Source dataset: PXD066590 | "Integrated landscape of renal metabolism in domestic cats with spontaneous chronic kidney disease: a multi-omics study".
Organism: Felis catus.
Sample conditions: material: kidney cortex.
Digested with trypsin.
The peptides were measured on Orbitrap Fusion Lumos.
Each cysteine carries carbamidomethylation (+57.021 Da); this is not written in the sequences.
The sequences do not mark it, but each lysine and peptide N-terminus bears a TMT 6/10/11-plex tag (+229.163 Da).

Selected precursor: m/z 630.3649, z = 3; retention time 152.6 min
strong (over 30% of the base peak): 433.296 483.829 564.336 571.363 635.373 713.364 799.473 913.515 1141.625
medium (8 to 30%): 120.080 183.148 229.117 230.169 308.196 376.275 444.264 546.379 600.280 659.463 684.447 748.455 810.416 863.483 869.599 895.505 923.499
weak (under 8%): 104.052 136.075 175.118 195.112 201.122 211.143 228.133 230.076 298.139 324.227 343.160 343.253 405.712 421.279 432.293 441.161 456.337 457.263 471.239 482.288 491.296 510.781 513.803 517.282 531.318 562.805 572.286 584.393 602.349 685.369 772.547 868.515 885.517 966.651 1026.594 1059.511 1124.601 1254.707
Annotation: y1 376.275; y2 433.296; y3 564.336; y4 635.373; y5 748.455; y6 863.483; b1 343.253; b2 456.337; b3 571.363; b4 684.447; b5 799.473; b6 913.515; b7 1026.594; b8 1141.625; b9 1254.707; b6-H2O 895.505; b8-NH3 1124.601; a6 885.517; LD-CO internal 201.122; NI internal 228.133; LD internal 229.117; DN internal 230.076; IDN internal 343.160; immonium M 104.052; tag ion 230.169
Peptide matches: {"ILDIDNIDLAMGK": "secure, 99%"}
Mods: only the fixed ones
Calculated monoisotopic mass: 1888.0745 Da
Error: -0.9 ppm
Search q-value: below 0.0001
Protein's organism: Felis catus
Neutral mass: 1888.073 Da
Residues whose order the peaks leave open: none